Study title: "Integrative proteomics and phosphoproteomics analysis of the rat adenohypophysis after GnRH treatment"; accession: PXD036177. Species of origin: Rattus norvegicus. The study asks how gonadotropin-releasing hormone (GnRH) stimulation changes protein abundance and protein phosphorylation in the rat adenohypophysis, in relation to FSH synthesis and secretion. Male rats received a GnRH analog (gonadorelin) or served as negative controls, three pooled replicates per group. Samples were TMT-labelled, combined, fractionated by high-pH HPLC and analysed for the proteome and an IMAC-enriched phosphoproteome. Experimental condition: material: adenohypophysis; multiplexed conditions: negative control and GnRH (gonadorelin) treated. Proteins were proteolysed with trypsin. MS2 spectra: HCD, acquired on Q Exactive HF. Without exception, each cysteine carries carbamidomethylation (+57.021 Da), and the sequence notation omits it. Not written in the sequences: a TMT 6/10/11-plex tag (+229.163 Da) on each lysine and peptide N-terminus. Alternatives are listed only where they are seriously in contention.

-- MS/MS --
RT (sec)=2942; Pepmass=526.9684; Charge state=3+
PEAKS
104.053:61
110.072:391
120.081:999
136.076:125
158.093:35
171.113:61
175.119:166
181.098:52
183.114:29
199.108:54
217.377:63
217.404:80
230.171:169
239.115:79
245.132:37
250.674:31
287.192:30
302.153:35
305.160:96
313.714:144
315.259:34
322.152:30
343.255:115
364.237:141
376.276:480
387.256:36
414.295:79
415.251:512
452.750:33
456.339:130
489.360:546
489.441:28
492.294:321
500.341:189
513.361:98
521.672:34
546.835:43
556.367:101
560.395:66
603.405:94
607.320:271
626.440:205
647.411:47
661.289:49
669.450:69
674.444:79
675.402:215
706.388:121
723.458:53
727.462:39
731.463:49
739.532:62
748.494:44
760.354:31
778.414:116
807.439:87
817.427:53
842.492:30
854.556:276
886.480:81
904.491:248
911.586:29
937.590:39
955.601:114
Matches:
  GQIFPTVN[+0.9840]GLFR (99%)
Molecular formula: C71[13C]4H116N17[15N]O19; Mass error: +4.1 ppm; Explained intensity: 46%; Bond coverage: 8 of 11; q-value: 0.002; Taxon: Rattus norvegicus
Peak labels:
120.08 Imm-F
415.25 b2
492.29 y4
607.32 y5
904.49 y8
675.40 b4
500.34 a3
230.17 intact tag
175.12 y1
706.39 y6
305.16 y2-NH3
807.44 y7
886.48 y8-H2O
171.11 internal GL
199.11 internal PT
181.10 internal PT-H2O
647.41 a4
387.26 a2
158.09 y1-NH3
452.75 y8^2+
287.19 b1